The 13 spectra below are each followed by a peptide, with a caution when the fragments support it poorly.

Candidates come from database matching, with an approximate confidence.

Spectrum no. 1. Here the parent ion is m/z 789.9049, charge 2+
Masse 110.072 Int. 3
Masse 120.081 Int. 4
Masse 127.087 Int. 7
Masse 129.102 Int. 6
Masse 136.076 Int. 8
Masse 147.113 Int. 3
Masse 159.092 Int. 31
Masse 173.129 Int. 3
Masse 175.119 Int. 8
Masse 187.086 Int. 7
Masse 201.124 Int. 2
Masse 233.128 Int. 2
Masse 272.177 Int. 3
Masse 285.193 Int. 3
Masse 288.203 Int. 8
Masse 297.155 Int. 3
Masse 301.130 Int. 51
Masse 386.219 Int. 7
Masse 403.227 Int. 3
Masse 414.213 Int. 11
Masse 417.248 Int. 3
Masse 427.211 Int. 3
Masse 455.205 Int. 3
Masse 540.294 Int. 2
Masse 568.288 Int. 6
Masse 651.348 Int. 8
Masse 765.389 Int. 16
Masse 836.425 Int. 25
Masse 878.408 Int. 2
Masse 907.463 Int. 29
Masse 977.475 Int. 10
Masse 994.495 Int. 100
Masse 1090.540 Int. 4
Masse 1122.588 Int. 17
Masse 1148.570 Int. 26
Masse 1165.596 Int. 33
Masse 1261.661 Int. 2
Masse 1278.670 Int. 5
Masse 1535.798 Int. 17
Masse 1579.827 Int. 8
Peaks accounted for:
175.119,y1
288.203,y2
417.248,y3
651.348,y5
765.389,y6
836.425,y7
907.463,y8
994.495,y9
1165.596,y10
1278.670,y11
301.130,b3
414.213,b4
977.475,y9-NH3
1148.570,y10-NH3
1261.661,y11-NH3
568.288,b5-NH3
386.219,a4
285.193,IK(carb) internal
120.081,F immonium
159.092,W immonium
Candidate: GGWIK(carb)SAANSFEIR
Posterior probability: 90%

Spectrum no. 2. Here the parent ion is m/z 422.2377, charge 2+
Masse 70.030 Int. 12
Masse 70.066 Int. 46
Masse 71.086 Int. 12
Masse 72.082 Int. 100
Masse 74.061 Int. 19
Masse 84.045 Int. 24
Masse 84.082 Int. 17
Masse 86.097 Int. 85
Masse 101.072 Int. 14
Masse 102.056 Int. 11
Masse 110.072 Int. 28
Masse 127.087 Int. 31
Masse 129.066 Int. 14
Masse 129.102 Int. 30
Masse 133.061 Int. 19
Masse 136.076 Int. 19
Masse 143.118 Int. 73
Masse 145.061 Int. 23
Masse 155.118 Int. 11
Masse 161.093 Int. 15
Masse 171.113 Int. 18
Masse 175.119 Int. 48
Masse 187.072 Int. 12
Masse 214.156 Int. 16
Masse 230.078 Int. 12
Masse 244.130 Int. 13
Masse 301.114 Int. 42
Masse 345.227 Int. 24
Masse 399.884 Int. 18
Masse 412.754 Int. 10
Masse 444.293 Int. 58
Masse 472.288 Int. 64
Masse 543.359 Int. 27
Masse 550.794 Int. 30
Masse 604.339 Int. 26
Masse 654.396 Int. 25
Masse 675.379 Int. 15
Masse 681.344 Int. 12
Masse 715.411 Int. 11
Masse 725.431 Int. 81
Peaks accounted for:
175.119,y1
345.227,y3
444.293,y4
543.359,y5
715.411,y6
129.066,b2
301.114,b3
101.072,a2
72.082,V immonium
Candidate: AGD(cam)VVAVR
Posterior probability: 75%
Could also be: (cam)-AGDVVAVR, 15%
Too few site-determining ions to place the modification firmly.

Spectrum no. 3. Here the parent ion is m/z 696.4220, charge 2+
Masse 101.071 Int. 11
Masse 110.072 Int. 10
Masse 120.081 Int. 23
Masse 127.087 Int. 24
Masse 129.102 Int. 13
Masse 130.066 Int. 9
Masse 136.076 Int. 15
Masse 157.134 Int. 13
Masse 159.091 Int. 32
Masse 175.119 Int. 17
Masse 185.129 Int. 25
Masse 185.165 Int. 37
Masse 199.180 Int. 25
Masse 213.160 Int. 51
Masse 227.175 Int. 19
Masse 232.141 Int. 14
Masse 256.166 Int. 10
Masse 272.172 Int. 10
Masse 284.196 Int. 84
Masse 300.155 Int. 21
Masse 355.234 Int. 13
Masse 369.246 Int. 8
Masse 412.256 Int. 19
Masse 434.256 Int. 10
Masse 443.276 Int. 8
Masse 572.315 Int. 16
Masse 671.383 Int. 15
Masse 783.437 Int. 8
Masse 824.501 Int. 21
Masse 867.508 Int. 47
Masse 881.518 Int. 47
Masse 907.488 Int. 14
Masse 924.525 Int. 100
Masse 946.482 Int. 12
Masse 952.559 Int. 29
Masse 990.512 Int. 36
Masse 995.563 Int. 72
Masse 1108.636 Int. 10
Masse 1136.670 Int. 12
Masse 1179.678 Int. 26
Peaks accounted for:
175.119,y1
272.172,y2
443.276,y3
572.315,y4
671.383,y5
867.508,y7
434.256,y7^2
924.525,y8
995.563,y9
1179.678,y11
213.160,b2
284.196,b3
185.165,a2
157.134,IA-CO internal
185.129,IA internal
256.166,ALA internal
369.246,IALA internal
Candidate: VIALAGPVVEK(carb)PR
Posterior probability: 90%

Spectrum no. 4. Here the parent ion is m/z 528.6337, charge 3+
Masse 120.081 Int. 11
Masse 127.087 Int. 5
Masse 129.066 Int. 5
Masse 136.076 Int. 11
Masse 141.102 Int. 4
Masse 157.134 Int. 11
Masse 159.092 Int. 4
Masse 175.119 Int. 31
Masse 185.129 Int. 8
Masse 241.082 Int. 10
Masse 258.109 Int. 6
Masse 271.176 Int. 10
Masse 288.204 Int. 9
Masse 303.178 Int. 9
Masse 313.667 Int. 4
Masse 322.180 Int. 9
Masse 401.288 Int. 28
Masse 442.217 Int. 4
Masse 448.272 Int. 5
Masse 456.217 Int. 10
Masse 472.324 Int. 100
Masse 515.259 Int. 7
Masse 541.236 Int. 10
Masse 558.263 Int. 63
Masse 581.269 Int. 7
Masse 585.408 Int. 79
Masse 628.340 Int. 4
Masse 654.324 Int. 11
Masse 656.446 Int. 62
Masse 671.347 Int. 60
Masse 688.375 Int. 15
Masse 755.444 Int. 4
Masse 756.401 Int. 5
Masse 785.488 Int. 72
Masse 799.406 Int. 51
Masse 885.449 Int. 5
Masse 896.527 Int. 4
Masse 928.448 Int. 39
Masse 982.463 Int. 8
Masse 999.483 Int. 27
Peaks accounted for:
175.119,y1
288.204,y2
401.288,y3
472.324,y4
585.408,y5
656.446,y6
785.488,y7
558.263,b4
671.347,b5
799.406,b6
928.448,b7
999.483,b8
271.176,y2-NH3
896.527,y8-NH3
448.272,y8-H2O^2
541.236,b4-NH3
654.324,b5-NH3
456.217,b7-NH3^2
982.463,b8-NH3
157.134,AI-CO internal
185.129,AI internal
258.109,QE internal
Candidate: K(carb)RDDLQEAIALLR
Posterior probability: 85%
Could also be: other, 15%

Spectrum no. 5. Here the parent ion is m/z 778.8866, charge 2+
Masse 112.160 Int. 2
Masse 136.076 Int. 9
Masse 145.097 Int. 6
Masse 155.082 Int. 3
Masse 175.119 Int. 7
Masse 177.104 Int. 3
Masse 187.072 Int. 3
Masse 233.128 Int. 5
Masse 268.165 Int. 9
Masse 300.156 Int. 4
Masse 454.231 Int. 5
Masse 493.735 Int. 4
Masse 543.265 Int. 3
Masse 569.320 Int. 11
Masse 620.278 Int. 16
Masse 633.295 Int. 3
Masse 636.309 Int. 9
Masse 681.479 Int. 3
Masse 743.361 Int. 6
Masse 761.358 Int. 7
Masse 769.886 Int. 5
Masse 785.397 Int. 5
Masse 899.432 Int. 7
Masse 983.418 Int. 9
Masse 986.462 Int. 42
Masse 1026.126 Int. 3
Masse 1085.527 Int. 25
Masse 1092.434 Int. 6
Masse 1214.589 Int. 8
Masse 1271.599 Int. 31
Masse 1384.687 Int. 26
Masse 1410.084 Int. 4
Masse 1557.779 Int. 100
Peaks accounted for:
175.119,y1
569.320,y4
785.397,y6
899.432,y7
986.462,y8
493.735,y8^2
1085.527,y9
543.265,y9^2
1214.589,y10
1271.599,y11
636.309,y11^2
1384.687,y12
743.361,y13^2
155.082,b2-H2O
268.165,b3-H2O
454.231,b5-H2O
145.097,a2
769.886,prec-H2O^2
187.072,GE internal
300.156,LGE internal
Candidate: ATLGEVSNSEH(cam)SLR
Posterior probability: 70%
Could also be: other, 30%

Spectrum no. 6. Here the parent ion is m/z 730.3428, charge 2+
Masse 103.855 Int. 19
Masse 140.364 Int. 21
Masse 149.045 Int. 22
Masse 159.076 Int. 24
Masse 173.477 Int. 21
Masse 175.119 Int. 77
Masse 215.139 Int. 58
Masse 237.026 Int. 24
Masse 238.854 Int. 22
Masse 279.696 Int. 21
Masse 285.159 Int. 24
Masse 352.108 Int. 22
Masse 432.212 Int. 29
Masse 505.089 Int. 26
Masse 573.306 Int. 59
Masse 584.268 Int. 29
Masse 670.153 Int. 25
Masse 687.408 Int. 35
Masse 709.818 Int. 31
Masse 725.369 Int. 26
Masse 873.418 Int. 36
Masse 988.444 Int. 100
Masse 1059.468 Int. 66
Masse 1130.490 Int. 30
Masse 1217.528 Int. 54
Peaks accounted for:
175.119,y1
573.306,y5
873.418,y7
988.444,y8
1059.468,y9
1217.528,y11
215.139,a2
159.076,SA internal
Candidate: ELSAADE(cam)NGNQVR
Posterior probability: 70%
Could also be: other, 30%

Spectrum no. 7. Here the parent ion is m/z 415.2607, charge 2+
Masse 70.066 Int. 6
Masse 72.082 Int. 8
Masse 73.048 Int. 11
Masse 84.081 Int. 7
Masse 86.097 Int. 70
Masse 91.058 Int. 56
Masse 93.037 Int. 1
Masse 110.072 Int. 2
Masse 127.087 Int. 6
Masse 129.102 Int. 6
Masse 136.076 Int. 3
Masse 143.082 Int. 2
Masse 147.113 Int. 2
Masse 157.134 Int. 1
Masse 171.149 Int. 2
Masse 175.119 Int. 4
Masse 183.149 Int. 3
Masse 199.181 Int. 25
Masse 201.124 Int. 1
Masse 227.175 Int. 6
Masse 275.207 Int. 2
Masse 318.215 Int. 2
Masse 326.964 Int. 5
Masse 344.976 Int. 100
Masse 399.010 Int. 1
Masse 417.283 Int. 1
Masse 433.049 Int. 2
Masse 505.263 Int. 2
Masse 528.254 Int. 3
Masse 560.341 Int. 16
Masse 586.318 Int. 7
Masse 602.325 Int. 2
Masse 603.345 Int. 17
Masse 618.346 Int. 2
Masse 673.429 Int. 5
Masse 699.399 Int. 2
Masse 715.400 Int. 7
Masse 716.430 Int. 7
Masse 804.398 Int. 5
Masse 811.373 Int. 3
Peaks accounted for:
147.113,y1
318.215,y2
417.283,y3
603.345,y5
716.430,y6
227.175,b2
129.102,y1-H2O
586.318,y5-NH3
699.399,y6-NH3
199.181,a2
72.082,V immonium
84.081,K-NH3 immonium
86.097,L/I immonium
Candidate: ILGEVK(carb)K
Posterior probability: 75%
Could also be: other, 25%

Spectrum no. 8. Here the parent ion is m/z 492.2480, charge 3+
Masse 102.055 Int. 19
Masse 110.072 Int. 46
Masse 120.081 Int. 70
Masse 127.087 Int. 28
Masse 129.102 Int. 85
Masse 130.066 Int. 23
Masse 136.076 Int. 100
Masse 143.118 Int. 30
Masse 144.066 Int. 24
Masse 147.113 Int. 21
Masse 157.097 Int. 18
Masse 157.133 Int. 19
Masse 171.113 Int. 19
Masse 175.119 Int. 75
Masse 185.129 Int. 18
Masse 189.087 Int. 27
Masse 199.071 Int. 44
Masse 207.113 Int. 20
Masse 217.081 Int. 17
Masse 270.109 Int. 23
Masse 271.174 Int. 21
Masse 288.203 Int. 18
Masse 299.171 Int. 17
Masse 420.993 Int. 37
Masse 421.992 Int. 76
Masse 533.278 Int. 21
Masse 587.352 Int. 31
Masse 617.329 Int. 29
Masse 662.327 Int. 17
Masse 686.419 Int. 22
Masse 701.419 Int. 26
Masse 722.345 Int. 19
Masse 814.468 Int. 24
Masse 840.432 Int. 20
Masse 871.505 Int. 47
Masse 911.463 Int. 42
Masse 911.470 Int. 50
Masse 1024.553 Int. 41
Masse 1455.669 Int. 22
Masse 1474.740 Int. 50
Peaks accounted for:
175.119,y1
840.432,y7
911.470,y8
1024.553,y9
217.081,b2
199.071,b2-H2O
270.109,b3-H2O
189.087,a2
102.055,E immonium
110.072,H immonium
136.076,Y immonium
Candidate: DTAYLAEASH(cam)IAR
Posterior probability: 25%
Could also be: DTAYLAE(cam)ASHIAR, 10%; other, 65%
Too few site-determining ions to place the modification firmly.

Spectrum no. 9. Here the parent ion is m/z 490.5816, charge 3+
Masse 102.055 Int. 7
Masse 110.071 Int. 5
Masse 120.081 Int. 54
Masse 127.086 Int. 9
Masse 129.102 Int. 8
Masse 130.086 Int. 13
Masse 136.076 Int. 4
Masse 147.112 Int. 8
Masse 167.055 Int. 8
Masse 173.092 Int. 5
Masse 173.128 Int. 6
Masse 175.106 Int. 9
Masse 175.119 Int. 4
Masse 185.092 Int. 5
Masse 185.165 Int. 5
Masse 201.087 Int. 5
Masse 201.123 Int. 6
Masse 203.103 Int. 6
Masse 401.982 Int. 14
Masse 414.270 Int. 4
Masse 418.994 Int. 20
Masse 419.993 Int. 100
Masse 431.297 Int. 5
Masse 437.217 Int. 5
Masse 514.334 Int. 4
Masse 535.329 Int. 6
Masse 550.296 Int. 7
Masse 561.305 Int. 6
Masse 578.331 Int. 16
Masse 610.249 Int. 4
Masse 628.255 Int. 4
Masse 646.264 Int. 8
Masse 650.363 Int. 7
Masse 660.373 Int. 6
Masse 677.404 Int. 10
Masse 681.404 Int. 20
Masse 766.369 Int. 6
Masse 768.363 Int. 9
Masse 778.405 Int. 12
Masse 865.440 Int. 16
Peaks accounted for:
147.112,y1
431.297,y3
578.331,y4
677.404,y5
203.103,b2
646.264,b6
129.102,y1-H2O
130.086,y1-NH3
414.270,y3-NH3
514.334,y4-CH4SO
561.305,y4-NH3
660.373,y5-NH3
185.092,b2-H2O
628.255,b6-H2O
175.106,a2
102.055,E immonium
120.081,F immonium
Candidate: TTAENEFVM(ox)LK(carb)K
Posterior probability: 90%

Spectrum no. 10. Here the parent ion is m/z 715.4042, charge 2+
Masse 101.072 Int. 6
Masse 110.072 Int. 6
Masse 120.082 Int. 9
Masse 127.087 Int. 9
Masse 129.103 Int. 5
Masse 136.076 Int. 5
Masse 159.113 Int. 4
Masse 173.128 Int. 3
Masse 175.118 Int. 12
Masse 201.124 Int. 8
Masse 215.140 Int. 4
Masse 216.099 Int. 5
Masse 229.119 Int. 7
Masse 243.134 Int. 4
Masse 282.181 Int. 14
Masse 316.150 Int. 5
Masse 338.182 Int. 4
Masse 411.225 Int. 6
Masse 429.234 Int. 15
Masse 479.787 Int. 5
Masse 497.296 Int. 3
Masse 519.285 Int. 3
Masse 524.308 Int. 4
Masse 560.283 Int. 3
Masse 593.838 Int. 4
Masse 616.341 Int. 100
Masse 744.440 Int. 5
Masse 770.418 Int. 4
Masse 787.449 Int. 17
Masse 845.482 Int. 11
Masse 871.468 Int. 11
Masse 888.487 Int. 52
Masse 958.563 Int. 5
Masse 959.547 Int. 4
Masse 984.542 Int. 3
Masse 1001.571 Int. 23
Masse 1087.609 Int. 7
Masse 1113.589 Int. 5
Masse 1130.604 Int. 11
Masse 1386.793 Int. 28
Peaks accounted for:
175.118,y1
519.285,y5
616.341,y6
787.449,y7
888.487,y8
1001.571,y9
1130.604,y10
201.124,b2
429.234,b4
770.418,y7-NH3
871.468,y8-NH3
984.542,y9-NH3
1113.589,y10-NH3
282.181,b3-H2O
411.225,b4-H2O
524.308,b5-H2O
173.128,a2
215.140,LT internal
229.119,VE internal
243.134,EL internal
316.150,SVE internal
Candidate: LSVELTK(carb)PTATAR
Posterior probability: 90%

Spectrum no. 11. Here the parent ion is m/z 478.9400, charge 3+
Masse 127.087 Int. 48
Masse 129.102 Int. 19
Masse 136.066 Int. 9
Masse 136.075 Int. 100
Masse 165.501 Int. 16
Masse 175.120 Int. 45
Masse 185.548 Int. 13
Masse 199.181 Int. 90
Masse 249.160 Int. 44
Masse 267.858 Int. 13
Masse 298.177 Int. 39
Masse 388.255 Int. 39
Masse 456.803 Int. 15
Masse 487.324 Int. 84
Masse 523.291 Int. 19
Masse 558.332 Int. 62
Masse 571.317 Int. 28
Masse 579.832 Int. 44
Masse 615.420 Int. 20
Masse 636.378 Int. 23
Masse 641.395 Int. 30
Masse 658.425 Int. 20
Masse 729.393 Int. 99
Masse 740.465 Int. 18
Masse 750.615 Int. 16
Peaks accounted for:
175.120,y1
523.291,y8^2
579.832,y9^2
636.378,y10^2
571.317,y9-NH3^2
249.160,a2
136.075,Y immonium
Candidate: YLLDLSRDLK(carb)R
Posterior probability: 35%
Could also be: other, 65%

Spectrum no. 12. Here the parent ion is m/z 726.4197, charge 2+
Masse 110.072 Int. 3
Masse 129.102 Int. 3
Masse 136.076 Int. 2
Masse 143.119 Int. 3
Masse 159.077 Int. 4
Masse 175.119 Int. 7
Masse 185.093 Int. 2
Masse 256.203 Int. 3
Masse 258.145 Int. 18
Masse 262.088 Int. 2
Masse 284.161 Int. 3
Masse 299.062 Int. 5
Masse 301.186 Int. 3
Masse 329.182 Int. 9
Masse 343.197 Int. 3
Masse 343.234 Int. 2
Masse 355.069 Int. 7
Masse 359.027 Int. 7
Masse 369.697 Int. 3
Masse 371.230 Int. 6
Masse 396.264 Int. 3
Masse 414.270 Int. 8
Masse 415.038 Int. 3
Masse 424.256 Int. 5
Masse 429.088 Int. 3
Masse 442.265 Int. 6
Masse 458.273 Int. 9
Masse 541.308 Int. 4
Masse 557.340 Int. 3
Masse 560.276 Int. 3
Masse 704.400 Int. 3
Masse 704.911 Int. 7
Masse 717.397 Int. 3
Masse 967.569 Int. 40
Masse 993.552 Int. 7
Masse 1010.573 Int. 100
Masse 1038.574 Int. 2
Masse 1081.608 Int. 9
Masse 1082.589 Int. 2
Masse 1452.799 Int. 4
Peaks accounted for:
175.119,y1
458.273,y4
557.340,y5
1010.573,y9
1081.608,y10
541.308,y10^2
159.077,b2
258.145,b3
371.230,b4
442.265,b5
993.552,y9-NH3
424.256,b5-H2O
343.234,a4
414.270,a5
185.093,PS internal
284.161,VPS internal
Candidate: TGVLAPGQK(carb)VPSVR
Posterior probability: 80%
Could also be: other, 20%

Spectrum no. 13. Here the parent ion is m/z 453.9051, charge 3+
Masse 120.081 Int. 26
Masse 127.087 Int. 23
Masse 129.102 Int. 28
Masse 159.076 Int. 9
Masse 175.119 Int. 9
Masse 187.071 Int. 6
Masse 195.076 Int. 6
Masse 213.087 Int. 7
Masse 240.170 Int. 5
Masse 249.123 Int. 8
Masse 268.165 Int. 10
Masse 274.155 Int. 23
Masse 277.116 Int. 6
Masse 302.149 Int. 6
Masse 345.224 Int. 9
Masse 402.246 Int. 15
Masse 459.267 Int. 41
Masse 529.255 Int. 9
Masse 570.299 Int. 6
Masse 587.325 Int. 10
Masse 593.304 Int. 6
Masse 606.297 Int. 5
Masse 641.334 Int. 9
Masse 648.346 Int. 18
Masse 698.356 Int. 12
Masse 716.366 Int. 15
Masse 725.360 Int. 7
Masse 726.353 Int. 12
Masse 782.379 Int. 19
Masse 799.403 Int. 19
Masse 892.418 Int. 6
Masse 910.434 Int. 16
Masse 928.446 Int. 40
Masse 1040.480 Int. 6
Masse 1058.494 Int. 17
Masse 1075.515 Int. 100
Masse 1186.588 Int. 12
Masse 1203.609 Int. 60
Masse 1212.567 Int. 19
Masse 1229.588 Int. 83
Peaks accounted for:
175.119,y1
345.224,y3
570.299,b5
641.334,b6
799.403,b8
928.446,b9
782.379,b8-NH3
910.434,b9-H2O
Candidate: (carb)-RGEALASAESIGR
Posterior probability: 45%
Could also be: other, 55%

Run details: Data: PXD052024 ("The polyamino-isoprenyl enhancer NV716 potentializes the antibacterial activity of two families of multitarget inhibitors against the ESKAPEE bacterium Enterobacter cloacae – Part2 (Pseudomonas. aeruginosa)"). Sample source (organism): Pseudomonas aeruginosa BWHPSA046. Protein cleavage by trypsin. Instrument = Q Exactive Plus. Fragment peaks have been charge-reduced to 1+ wherever their charge could be determined.